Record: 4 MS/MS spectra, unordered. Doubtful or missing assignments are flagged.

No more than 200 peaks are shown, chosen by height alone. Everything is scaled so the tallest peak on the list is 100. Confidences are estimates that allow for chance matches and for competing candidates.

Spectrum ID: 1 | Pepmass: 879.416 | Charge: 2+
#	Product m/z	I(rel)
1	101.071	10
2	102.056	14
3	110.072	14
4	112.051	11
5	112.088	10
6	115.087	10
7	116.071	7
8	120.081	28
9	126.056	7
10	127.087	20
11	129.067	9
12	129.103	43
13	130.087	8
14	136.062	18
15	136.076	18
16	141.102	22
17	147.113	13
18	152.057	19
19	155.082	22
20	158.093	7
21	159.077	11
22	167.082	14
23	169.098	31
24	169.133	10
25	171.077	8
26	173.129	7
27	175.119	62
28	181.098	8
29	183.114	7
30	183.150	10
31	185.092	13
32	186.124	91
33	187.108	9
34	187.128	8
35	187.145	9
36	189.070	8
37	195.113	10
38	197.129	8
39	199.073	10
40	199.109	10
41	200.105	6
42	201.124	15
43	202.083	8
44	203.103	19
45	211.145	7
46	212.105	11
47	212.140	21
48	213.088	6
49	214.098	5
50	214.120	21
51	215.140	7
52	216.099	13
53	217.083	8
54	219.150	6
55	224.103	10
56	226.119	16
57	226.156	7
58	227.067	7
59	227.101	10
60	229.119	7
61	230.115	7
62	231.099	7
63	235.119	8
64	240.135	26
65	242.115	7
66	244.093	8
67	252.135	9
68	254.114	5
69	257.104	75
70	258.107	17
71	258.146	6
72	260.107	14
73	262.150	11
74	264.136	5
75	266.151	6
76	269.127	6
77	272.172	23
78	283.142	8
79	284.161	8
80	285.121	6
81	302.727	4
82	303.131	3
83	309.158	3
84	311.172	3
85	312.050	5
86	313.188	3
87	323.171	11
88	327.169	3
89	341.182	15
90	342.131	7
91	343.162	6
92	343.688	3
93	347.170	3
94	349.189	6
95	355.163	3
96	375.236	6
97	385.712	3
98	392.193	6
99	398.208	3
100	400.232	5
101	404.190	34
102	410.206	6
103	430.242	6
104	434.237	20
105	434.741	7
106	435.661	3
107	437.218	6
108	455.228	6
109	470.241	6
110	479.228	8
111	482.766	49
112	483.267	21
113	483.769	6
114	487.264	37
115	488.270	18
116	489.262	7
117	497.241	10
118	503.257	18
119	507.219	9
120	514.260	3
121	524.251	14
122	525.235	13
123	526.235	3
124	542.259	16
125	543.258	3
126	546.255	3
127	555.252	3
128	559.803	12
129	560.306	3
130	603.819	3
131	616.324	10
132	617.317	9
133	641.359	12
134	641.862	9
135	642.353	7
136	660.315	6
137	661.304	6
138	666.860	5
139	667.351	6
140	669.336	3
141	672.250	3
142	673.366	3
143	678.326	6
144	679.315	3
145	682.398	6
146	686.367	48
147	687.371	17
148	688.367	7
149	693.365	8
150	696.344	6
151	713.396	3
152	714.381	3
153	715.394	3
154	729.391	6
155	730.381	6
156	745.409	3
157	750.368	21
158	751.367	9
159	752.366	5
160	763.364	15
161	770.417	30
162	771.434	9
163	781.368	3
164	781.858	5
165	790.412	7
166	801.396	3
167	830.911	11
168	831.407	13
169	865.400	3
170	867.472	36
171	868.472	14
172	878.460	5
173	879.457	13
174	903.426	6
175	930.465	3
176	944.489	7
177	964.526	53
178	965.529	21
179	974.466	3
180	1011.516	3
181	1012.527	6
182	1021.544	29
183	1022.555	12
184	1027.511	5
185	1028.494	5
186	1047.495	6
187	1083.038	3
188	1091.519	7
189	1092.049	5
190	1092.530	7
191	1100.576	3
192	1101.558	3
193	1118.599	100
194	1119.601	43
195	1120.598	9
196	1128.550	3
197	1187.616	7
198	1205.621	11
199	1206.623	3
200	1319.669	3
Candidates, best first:
1. GSLT[Phospho]NSPGPPPGLVGGDR (0.45)
2. GSLTNS[Phospho]PGPPPGLVGGDR (0.45)
3. GS[Phospho]LTNSPGPPPGLVGGDR (0.10)
The site of the modification is ambiguous.
Protein's organism: Neurospora crassa
Marked peaks (top candidate):
175.119: y1
347.170: y3
404.190: y4
503.257: y5
673.366: y7
770.417: y8
867.472: y9
434.237: y9^2+
964.526: y10
482.766: y10^2+
1021.544: y11
1118.599: y12
559.803: y12^2+
1205.621: y13
1319.669: y14
258.146: b3
158.093: y1-NH3
1100.576: y12-H2O
1187.616: y13-H2O
240.135: b3-H2O
341.182: b4-H3PO4
455.228: b5-H3PO4
542.259: b6-H3PO4
214.120: VGG internal
224.103: SPG-H2O internal
242.115: SPG internal
252.135: PGP internal
349.189: PGPP internal
112.088: Imm-R-NH3
434.741: y9^2+ 13C
483.267: y10^2+ 13C
483.769: y10^2+ 13C2
543.258: b6-H3PO4 13C
560.306: y12^2+ 13C
868.472: y9 13C
965.529: y10 13C
1022.555: y11 13C
1119.601: y12 13C
1120.598: y12 13C2
1206.623: y13 13C

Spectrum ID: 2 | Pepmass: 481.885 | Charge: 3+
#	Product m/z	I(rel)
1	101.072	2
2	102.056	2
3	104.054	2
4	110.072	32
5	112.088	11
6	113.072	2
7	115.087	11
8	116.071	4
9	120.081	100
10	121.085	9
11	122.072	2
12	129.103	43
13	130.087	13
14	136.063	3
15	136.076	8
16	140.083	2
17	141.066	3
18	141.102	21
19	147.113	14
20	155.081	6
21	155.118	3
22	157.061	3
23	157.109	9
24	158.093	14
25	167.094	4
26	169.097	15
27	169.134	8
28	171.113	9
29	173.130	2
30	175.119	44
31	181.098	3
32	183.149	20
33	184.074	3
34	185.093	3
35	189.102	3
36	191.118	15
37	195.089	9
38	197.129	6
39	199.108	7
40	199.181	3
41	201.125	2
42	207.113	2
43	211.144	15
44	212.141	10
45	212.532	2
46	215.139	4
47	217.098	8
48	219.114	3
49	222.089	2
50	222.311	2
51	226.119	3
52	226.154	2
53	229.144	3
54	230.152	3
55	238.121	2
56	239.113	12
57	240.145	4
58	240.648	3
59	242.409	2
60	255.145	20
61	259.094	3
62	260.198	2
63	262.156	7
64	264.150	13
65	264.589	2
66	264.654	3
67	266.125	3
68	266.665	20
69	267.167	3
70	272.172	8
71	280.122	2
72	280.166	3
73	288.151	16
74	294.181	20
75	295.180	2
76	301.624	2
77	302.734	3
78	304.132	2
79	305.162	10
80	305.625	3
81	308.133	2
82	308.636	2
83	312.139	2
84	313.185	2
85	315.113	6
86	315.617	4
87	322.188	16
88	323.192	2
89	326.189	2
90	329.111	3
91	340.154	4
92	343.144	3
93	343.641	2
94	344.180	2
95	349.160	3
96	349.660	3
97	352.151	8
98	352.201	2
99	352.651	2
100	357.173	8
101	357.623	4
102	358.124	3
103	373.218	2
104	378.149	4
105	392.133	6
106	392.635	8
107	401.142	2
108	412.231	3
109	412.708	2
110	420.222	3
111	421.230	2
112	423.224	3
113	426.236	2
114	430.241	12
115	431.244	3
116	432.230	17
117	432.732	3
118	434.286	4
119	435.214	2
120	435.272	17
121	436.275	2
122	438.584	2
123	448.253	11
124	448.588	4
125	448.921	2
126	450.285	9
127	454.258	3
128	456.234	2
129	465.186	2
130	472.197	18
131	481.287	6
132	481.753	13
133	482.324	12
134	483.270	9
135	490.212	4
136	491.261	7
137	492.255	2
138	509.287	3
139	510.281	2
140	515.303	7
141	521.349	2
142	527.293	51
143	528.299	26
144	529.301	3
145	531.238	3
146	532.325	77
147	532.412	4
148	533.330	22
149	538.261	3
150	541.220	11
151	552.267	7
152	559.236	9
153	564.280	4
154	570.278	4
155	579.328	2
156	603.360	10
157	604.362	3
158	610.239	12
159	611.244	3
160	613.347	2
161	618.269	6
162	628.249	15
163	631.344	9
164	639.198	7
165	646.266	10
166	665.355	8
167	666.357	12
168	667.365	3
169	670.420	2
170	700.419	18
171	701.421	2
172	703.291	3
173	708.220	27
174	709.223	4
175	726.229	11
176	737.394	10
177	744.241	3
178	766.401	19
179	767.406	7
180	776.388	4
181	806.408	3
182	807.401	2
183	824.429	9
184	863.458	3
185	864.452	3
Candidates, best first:
1. RMS[Phospho]DSSPAPLFR (0.80)
2. RMSDS[Phospho]SPAPLFR (0.10)
3. RMSDSS[Phospho]PAPLFR (0.05)
The site of the modification is ambiguous.
Protein's organism: Neurospora crassa
Marked peaks (top candidate):
175.119: y1
322.188: y2
435.272: y3
532.325: y4
266.665: y4^2+
603.360: y5
700.419: y6
288.151: b2
329.111: b5^2+
744.241: b6
157.109: y1-H2O
158.093: y1-NH3
305.162: y2-NH3
515.303: y4-NH3
136.063: b2-NH3^2+
357.173: b3-H3PO4
472.197: b4-H3PO4
559.236: b5-H3PO4
639.198: b5-H2O
280.122: b5-H3PO4^2+
646.266: b6-H3PO4
726.229: b6-H2O
104.054: Imm-M
112.088: Imm-R-NH3
120.081: Imm-F
121.085: Imm-F 13C
267.167: y4^2+ 13C
323.192: y2 13C
436.275: y3 13C
533.330: y4 13C
604.362: y5 13C
701.421: y6 13C

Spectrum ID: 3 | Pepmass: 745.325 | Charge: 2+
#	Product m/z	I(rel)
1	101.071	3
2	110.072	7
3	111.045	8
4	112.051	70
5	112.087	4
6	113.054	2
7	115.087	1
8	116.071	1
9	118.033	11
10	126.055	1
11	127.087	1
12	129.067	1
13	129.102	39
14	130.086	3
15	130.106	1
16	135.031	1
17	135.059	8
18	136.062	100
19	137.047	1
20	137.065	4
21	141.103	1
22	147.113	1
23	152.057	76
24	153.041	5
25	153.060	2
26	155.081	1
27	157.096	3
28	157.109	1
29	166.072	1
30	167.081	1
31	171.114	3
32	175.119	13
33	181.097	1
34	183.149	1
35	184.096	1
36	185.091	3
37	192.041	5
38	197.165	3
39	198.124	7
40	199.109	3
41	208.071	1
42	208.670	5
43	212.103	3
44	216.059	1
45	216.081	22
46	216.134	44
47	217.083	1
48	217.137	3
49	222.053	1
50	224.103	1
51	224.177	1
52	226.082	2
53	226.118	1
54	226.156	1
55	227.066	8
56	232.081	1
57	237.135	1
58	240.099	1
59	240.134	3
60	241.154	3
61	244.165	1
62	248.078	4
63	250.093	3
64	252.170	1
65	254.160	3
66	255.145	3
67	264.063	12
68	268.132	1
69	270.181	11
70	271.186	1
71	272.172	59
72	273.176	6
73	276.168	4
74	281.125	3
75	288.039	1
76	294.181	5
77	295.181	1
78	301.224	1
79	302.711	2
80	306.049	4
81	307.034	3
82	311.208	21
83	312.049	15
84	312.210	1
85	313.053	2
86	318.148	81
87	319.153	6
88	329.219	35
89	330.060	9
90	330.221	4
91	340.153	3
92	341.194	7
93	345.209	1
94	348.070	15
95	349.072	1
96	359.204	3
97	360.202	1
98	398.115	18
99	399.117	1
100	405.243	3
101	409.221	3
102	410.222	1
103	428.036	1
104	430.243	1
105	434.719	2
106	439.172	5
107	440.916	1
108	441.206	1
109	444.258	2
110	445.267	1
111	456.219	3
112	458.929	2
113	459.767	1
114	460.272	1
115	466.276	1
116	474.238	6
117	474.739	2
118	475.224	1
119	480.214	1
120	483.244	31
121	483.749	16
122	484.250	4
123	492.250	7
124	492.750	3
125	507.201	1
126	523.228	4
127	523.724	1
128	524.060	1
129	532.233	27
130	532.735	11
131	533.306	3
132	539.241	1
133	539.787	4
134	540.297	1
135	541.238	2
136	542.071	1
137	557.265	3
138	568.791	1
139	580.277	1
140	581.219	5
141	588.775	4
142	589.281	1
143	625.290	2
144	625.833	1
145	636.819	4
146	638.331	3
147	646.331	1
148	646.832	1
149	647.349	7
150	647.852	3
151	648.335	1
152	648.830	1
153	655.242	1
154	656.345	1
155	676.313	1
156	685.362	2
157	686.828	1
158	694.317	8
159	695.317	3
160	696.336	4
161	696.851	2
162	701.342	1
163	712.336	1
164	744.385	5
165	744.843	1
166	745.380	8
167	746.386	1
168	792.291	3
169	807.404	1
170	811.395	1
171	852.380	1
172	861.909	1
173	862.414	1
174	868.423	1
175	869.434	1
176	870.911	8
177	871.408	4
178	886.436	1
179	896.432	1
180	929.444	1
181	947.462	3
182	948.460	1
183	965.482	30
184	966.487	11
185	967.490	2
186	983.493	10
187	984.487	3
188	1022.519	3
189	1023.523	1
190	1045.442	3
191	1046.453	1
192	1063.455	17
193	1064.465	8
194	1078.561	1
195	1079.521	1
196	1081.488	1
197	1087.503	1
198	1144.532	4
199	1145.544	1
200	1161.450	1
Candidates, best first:
1. SKIPGGS[Phospho]KTDS[Phospho]PR (0.95)
Modified residues: phosphorylation on S7 and phosphorylation on S11; Formula: C55H98N18O26P2; Protein's organism: Neurospora crassa
Marked peaks:
175.119: y1
272.172: y2
439.172: y3
655.242: y5
581.219: y10^2+
216.134: b2
329.219: b3
157.109: y1-H2O
254.160: y2-H2O
255.145: y2-NH3
341.194: y3-H3PO4
456.219: y4-H3PO4
557.265: y5-H3PO4
685.362: y6-H3PO4
1063.455: y10-H3PO4
532.233: y10-H3PO4^2+
588.775: y11-H3PO4^2+
198.124: b2-H2O
199.109: b2-NH3
311.208: b3-H2O
301.224: a3
696.336: prec-H3PO4^2+
212.103: PGG internal
112.087: Imm-R-NH3
217.137: b2 13C
273.176: y2 13C
312.210: b3-H2O 13C
330.221: b3 13C
532.735: y10-H3PO4^2+ 13C
589.281: y11-H3PO4^2+ 13C
1064.465: y10-H3PO4 13C

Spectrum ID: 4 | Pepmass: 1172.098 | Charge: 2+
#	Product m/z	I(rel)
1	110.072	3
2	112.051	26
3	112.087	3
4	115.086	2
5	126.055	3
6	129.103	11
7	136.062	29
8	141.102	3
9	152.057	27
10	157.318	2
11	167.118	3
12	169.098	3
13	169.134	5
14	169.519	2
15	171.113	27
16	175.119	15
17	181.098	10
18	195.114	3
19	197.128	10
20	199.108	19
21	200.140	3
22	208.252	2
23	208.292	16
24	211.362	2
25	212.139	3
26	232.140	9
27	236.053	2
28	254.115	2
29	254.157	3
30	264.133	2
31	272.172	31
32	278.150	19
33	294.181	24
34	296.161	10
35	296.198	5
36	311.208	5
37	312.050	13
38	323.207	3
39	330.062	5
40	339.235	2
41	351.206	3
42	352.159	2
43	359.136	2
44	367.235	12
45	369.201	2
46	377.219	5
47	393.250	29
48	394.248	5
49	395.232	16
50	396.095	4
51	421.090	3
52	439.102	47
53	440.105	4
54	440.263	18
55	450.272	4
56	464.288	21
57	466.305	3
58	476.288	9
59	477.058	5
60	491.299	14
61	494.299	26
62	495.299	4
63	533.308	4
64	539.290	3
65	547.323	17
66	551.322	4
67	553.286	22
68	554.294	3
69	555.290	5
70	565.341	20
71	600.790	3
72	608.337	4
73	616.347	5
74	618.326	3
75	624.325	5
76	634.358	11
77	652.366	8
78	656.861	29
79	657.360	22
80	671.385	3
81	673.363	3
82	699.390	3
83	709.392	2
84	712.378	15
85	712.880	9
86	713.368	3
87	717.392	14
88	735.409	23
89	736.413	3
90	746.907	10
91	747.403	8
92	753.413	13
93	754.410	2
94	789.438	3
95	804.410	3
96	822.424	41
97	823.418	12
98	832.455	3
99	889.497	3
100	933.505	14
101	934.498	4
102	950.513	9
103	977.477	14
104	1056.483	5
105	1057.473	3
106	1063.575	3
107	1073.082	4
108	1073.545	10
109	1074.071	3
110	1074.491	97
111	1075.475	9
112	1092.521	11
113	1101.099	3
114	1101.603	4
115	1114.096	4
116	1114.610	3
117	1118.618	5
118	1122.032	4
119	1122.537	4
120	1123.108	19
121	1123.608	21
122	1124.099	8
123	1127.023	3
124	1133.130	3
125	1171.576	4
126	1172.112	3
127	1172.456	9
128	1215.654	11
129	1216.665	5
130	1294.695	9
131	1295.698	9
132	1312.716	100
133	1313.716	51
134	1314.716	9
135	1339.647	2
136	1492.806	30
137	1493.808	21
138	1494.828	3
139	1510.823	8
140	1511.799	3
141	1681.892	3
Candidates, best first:
1. TPPVVASTPT[Phospho]PPPAKPTAPSHGR (0.90)
2. TPPVVAST[Phospho]PTPPPAKPTAPSHGR (0.10)
The site of the modification is ambiguous.
Modified residues: phosphorylation on T10; Formula: C101H164N29O33P; Protein's organism: Neurospora crassa
Marked peaks (top candidate):
175.119: y1
232.140: y2
369.201: y3
553.286: y5
624.325: y6
822.424: y8
950.513: y9
1118.618: y11
1215.654: y12
608.337: y12^2+
1312.716: y13
656.861: y13^2+
199.108: b2
296.161: b3
395.232: b4
494.299: b5
565.341: b6
652.366: b7
753.413: b8
804.410: y8-H2O
1101.603: y11-NH3
1294.695: y13-H2O
1492.806: y15-H3PO4
746.907: y15-H3PO4^2+
181.098: b2-H2O
278.150: b3-H2O
377.219: b4-H2O
476.288: b5-H2O
547.323: b6-H2O
634.358: b7-H2O
735.409: b8-H2O
832.455: b9-H2O
933.505: b10-H3PO4
171.113: a2
367.235: a4
466.305: a5
1123.108: prec-H3PO4^2+
141.102: PA-CO internal
167.118: PP-CO internal
169.098: PA internal
169.134: PV-CO internal
195.114: PP internal
197.128: PV internal
200.140: AK internal
294.181: PPV internal
296.198: PVV internal
393.250: PPVV internal
394.248: PPAK internal
464.288: PPVVA internal
491.299: PPPAK internal
551.322: PPVVAS internal
110.072: Imm-H
112.087: Imm-R-NH3
495.299: b5 13C
554.294: y5 13C
657.360: y13^2+ 13C
736.413: b8-H2O 13C
747.403: y15-H3PO4^2+ 13C
754.410: b8 13C
1123.608: prec-H3PO4^2+ 13C
1216.665: y12 13C
1295.698: y13-H2O 13C
1313.716: y13 13C
1314.716: y13 13C2
1493.808: y15-H3PO4 13C

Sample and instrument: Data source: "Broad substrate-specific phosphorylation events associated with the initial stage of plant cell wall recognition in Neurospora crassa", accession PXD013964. The sample was taken from Neurospora crassa. The study asks how Neurospora crassa changes protein phosphorylation in the first minutes after sensing plant cell wall-related sugars. Sucrose-grown wild-type mycelium was starved briefly, then shifted for 2 min to D-galacturonic acid plus L-rhamnose, D-glucose, D-xylose, cellobiose or glucomannodextrins, or kept for 1 h without carbon, with 4 biological replicates. Global proteome and IMAC-enriched phosphoproteome were measured label-free. Peptides were generated by digestion with trypsin. Instrument | Q Exactive.